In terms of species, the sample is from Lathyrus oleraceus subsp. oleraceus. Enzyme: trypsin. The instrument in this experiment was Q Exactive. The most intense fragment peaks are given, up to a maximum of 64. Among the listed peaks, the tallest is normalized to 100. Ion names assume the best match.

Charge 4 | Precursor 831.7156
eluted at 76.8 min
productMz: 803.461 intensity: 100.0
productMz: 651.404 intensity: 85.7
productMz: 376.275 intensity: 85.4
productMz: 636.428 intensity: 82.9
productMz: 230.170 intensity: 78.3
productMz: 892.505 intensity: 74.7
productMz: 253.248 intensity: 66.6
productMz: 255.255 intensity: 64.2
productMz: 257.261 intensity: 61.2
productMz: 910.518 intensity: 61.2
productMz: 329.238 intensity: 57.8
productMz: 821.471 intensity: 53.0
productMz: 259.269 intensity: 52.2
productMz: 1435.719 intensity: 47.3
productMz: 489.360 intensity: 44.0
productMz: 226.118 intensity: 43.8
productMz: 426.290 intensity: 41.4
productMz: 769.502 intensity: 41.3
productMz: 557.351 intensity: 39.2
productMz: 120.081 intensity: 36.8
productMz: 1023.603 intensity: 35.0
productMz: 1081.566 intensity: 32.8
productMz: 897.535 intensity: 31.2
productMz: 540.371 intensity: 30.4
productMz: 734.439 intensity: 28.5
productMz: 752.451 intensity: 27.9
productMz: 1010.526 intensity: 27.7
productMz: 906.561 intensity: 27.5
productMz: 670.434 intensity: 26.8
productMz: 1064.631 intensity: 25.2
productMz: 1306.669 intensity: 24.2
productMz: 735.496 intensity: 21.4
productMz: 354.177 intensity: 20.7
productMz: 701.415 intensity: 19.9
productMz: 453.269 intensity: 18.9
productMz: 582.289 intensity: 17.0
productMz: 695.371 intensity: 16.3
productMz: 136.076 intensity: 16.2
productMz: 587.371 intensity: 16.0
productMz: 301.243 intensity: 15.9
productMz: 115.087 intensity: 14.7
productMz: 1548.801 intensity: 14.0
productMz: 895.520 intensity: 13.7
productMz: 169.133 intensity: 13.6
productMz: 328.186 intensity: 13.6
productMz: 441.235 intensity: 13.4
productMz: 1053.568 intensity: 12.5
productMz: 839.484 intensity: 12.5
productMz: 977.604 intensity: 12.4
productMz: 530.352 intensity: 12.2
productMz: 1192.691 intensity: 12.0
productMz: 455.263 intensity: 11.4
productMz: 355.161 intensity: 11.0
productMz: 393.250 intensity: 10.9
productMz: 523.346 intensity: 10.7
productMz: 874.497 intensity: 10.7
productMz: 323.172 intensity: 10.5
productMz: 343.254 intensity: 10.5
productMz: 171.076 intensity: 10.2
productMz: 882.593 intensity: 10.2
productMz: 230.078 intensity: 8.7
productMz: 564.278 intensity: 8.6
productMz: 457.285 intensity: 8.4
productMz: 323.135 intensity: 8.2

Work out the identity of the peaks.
{"y1": 376.28, "y2": 489.36, "y3": 636.43, "y4": 735.50, "y6": 906.56, "y7": 977.60, "y8": 1064.63, "y9": 1192.69, "b1": 329.24, "b2": 426.29, "b3": 523.35, "b4": 651.40, "b5": 752.45, "b6": 839.48, "b7": 910.52, "b8": 1023.60, "b5-H2O": 734.44, "b6-H2O": 821.47, "b7-H2O": 892.51, "a1": 301.24, "int(PQ)": 226.12, "int(ND)": 230.08, "int(PPQ)": 323.17, "int(PQQ)": 354.18, "int(PPQTSA)": 582.29, "imm(F)": 120.08, "intact tag": 230.17}

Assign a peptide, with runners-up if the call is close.
* [+229.1629]-VPPQTSAIITNDGVGINPQQSAGNVFLK[+229.1629], 0.99

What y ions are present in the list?
y1, y2, y3, y4, y6, y7, y8 and y9.

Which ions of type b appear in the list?
b1, b2, b3, b4, b5, b6, b7 and b8.

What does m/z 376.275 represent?
The identity of the m/z 376.275 peak is y1: the last residue (K), charge 1+.